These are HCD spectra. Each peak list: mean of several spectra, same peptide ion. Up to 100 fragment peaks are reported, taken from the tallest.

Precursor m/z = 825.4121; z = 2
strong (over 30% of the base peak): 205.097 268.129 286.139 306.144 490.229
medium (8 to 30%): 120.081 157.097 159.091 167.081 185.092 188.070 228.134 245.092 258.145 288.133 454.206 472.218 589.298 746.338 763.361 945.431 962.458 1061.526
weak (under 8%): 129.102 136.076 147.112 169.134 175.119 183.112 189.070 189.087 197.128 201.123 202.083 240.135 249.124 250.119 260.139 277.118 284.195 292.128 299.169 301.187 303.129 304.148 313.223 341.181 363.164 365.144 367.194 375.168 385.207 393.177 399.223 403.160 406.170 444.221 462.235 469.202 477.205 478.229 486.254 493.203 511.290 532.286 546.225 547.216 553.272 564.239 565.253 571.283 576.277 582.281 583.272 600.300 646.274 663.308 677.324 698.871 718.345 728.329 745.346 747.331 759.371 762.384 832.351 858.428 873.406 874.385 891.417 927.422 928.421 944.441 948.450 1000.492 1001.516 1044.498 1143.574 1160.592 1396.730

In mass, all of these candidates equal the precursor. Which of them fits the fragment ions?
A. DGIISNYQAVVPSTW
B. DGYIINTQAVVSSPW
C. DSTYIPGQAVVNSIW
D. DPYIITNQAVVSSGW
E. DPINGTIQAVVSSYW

Select A (DGIISNYQAVVPSTW). Ion types: b and y; matched: 14 for A, 1 for B, 2 for C, 2 for D and 1 for E.

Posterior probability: 0.99
Fragment annotation: imm(Y) at 136.076; internal PS-CO at 157.097; imm(W) at 159.091; internal PS-H2O at 167.081; internal VP-CO at 169.134; internal IS-H2O at 183.112; internal PS at 185.092; internal ST at 189.087; internal VP at 197.128; internal IS at 201.123; internal SN at 202.083; y1 at 205.097; a3 at 258.145; b3-H2O at 268.129; internal GII at 284.195; b3 at 286.139; y2-H2O at 288.133; internal YQ at 292.128; internal QAV at 299.169; y2 at 306.144; internal YQA at 363.164; internal SNY at 365.144; y3-H2O at 375.168; internal VPST at 385.207; y3 at 393.177; b4 at 399.223; internal NYQ at 406.170; internal YQAV at 462.235; y4-H2O at 472.218; internal NYQA at 477.205; internal ISNY at 478.229; b5 at 486.254; y4 at 490.229; internal SNYQ at 493.203; y5-H2O at 571.283; b6-NH3 at 583.272; y5 at 589.298; b6 at 600.300; b7-H2O at 745.346; b7-NH3 at 746.338; b7-NH3 M+1 at 747.331; b7 at 763.361; b8-H2O at 873.406; b8-NH3 at 874.385; b8 at 891.417; b9-H2O at 944.441; b9-NH3 at 945.431; b9 at 962.458; b10-NH3 at 1044.498; b10 at 1061.526; b11-NH3 at 1143.574; b11 at 1160.592